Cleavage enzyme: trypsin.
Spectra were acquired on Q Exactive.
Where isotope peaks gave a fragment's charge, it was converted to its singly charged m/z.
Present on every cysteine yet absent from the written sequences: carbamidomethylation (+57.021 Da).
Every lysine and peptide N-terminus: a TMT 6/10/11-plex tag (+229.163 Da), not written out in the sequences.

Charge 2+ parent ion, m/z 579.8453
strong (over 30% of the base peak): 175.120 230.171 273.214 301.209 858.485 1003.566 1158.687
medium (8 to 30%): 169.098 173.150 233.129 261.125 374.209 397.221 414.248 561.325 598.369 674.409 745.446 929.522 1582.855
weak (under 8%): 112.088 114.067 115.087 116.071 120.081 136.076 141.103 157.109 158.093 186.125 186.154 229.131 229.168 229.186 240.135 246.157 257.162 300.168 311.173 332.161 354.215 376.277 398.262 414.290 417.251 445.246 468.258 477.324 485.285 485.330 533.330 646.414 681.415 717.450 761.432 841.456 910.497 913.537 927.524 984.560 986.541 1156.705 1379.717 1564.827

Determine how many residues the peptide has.
9 residues in total.

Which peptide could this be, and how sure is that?
* APYLAPAAR (confident)

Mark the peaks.
mz,ion
112.088,Imm-R-NH3
136.076,Imm-Y
141.103,int(AP-CO)
157.109,y1-H2O+
158.093,y1-NH3+
169.098,int(AP)
175.120,y1+
229.131,y2-NH3+
230.171,cleaved tag
233.129,int(PY-CO)
240.135,int(APA)
246.157,y2+
261.125,int(PY)
273.214,a1+
300.168,y3-NH3+
301.209,b1+
311.173,int(APAA)
374.209,int(PYL)
397.221,y4-NH3+
398.262,b2+
414.248,y4+
445.246,int(PYLA)
468.258,y5-NH3+
485.285,y5+
533.330,a3+
561.325,b3+
598.369,y6+
646.414,a4+
674.409,b4+
717.450,a5+
745.446,b5+
761.432,y7+
841.456,y8-NH3+
858.485,y8+
913.537,b7+
1158.687,prec+

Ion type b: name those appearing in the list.
b1, b2, b3, b4, b5 and b7.